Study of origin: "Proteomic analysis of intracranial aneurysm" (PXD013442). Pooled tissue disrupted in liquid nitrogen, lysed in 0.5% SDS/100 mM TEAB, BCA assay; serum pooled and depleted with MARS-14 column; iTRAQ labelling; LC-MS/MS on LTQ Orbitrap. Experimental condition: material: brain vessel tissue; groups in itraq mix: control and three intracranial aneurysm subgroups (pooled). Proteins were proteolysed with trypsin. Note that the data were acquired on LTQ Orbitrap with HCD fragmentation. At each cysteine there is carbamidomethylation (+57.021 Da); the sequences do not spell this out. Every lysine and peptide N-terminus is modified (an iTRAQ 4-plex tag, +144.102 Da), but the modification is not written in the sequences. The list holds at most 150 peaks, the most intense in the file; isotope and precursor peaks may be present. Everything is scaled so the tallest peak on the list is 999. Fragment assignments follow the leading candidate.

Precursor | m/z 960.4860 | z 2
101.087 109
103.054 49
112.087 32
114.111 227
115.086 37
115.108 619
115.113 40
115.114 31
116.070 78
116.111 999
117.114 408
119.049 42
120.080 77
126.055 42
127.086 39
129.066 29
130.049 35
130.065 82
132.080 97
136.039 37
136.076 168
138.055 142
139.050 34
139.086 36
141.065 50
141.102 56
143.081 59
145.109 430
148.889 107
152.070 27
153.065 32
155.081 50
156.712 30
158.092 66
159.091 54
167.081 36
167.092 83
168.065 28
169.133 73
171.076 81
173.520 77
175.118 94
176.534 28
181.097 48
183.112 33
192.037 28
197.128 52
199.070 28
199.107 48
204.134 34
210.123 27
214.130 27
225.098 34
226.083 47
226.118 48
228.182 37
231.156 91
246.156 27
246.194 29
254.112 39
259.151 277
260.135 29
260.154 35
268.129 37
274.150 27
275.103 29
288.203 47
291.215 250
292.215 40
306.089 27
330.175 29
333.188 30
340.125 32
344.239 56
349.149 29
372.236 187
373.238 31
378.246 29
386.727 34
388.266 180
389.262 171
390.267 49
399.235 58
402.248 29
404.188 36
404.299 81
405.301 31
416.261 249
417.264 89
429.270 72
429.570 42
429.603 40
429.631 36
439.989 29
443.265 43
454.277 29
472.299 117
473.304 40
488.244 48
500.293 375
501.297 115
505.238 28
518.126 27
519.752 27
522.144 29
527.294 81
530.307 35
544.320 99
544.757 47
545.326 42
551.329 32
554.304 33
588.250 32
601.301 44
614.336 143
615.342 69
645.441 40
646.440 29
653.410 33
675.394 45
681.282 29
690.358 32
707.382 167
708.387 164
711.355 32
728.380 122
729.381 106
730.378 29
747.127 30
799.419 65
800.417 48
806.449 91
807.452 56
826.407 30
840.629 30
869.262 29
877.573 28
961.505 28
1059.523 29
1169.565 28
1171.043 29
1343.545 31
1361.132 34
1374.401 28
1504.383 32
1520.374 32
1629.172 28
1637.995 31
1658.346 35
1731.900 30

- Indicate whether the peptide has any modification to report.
  No.

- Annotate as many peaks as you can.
  175.118 [y(1) +R]; 288.203 [y(2) +I]; 416.261 [y(4) +GA]; 544.320 [y(5) +Q]; 707.382 [y(6) +Y]; 806.449 [y(7) +V]; 259.151 [b(1) +N]; 372.236 [b(2) +L]; 500.293 [b(3) +Q]; 614.336 [b(4) +N]; 728.380 [b(5) +N]; 799.419 [b(6) +A]; 158.092 [y(1)-NH3]; 399.235 [y(4)-NH3]; 527.294 [y(5)-NH3]; 690.358 [y(6)-NH3]; 711.355 [b(5)-NH3]; 231.156 [a(1)]; 344.239 [a(2)]; 472.299 [a(3)]; 349.149 [internal YQG]; 112.087 [imm R-NH3]; 136.076 [imm Y]; 159.091 [imm W]; 145.109 [cleaved tag]; 114.111 [reporter ion]; 115.108 [reporter ion]; 115.113 [reporter ion]; 115.114 [reporter ion]; 116.111 [reporter ion]; 117.114 [reporter ion]; 260.154 [b(1) isotope]; 373.238 [b(2) isotope]; 417.264 [y(4) isotope]; 473.304 [a(3) isotope]; 501.297 [b(3) isotope]; 545.326 [y(5) isotope]; 615.342 [b(4) isotope]; 729.381 [b(5) isotope]; 730.378 [b(5) 2nd isotope]; 800.417 [b(6) isotope]; 807.452 [y(7) isotope]

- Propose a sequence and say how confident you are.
  NLQNNAEWVYQGAIR
Est. probability: 99%

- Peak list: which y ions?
  y1, y2, y4, y5, y6 and y7.